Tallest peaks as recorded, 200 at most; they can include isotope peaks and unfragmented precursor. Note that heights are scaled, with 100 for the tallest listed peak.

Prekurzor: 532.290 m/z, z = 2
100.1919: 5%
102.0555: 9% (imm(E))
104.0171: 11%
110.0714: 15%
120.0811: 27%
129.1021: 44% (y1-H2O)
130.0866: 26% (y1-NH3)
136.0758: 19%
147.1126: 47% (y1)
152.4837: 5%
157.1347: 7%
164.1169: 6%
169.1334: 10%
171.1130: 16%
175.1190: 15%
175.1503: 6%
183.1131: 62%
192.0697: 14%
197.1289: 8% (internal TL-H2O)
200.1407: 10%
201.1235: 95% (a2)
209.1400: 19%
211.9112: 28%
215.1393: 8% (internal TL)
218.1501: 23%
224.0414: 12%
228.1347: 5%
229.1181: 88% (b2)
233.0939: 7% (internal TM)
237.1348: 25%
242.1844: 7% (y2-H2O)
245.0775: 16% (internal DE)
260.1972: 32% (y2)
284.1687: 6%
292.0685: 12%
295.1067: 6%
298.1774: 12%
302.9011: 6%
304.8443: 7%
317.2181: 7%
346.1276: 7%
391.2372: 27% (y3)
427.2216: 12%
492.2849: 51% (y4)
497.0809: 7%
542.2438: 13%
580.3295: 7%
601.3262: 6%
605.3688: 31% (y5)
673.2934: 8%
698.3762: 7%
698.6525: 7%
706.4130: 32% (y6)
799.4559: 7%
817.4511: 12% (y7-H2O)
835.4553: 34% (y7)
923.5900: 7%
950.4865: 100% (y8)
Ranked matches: {"LDETLTMLK": "high, 99%"}
Molecular formula: C46H82N10O16S
Monoisotopic mass: 1062.5631 Da
Intensity explained: 58%
Cleavages seen: 8 of 8
Organism: Bacillus subtilis
Precursor neutral mass: 1062.565 Da
Stretches of unproven order: none

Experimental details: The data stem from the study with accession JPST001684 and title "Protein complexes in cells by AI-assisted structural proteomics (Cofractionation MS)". Sample source (organism): Bacillus subtilis subsp. subtilis str. 168. The sample: strain: 168. Digestion enzyme: trypsin. The instrument was Q Exactive.